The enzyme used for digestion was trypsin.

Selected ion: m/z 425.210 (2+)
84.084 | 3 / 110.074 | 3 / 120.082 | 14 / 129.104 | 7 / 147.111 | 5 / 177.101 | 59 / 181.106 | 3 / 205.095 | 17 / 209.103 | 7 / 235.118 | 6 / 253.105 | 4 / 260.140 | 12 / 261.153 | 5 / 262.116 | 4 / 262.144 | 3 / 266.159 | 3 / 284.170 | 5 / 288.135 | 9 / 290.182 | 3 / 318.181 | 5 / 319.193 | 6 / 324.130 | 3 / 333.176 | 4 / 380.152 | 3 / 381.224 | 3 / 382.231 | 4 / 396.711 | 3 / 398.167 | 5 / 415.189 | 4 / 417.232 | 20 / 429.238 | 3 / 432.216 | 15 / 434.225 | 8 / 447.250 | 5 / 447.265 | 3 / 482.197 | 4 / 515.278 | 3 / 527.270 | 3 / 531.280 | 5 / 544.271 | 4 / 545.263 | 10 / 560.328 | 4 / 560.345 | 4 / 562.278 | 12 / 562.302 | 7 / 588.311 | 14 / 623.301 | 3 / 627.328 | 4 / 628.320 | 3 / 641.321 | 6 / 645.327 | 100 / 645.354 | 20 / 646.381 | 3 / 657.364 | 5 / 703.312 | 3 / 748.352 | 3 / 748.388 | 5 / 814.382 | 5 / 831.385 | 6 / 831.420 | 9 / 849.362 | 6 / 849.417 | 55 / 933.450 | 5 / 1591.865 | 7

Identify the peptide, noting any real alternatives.
#1 GFGGVNGNK (0.99)

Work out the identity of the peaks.
m/z 120.082: immonium F
m/z 147.111: y1
m/z 177.101: a2
m/z 205.095: b2
m/z 261.153: y2
m/z 262.116: b3
m/z 318.181: y3
m/z 415.189: y4-NH3
m/z 432.216: y4
m/z 531.280: y5
m/z 588.311: y6
m/z 645.327: y7
m/z 703.312: b8
m/z 849.417: precursor

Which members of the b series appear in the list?
b2, b3 and b8.

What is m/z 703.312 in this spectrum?
mz=703.312; ion=b8; description=the first 8 residues (GFGGVNGN), charge 1+